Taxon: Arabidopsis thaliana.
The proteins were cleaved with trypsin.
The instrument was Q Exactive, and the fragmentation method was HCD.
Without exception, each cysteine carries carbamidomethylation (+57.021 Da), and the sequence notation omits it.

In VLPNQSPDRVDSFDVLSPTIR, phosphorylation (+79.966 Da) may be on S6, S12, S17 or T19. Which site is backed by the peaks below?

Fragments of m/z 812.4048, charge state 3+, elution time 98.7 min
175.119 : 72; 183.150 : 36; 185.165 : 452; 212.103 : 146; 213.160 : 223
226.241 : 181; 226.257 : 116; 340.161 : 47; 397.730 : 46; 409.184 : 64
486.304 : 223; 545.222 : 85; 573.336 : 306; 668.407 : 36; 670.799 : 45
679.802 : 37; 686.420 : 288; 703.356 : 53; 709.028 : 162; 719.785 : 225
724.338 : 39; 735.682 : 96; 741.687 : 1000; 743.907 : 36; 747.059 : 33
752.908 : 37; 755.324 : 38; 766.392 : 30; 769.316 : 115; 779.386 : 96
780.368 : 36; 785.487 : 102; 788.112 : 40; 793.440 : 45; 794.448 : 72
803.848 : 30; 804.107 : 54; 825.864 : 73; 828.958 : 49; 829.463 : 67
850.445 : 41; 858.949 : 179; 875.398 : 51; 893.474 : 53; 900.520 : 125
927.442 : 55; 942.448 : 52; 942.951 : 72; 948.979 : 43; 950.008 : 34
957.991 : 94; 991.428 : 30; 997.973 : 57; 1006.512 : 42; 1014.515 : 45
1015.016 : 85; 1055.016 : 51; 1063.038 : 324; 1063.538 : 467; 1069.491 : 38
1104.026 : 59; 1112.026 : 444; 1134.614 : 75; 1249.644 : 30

The site is S6: VLPNQS[Phospho]PDRVDSFDVLSPTIR. Agreement with y13^2 at 752.908, y15^2 at 858.949 and y10 at 1134.614 is found for S6 but not for S12. The assignment to S6 agrees with y5 at 573.336, y6 at 686.420 and y15^2 at 858.949, while the assignment to S17 does not. Agreement with y4 at 486.304, y5 at 573.336 and y6 at 686.420 is found for S6 but not for T19.

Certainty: 99%
Fragment ions: y1 175.119 | a2 185.165 | internal PN 212.103 | b2 213.160 | internal PNQ 340.161 | y4 486.304 | y5 573.336 | y6-H2O 668.407 | y6 686.420 | y19^3 741.687 | y13-H2O^2 743.907 | y13^2 752.908 | y20^3 779.386 | y7 785.487 | b14^2 825.864 | y15^2 858.949 | b15^2 875.398 | y8 900.520 | y16^2 942.448 | y16^2 M+1 942.951 | y17-NH3^2 997.973 | y18-H3PO4^2 1014.515 | y18-H3PO4^2 M+1 1015.016 | y19-H3PO4^2 1063.038 | y19-H3PO4^2 M+1 1063.538 | b9-H2O 1069.491 | y19^2 1112.026 | y10 1134.614 | y11 1249.644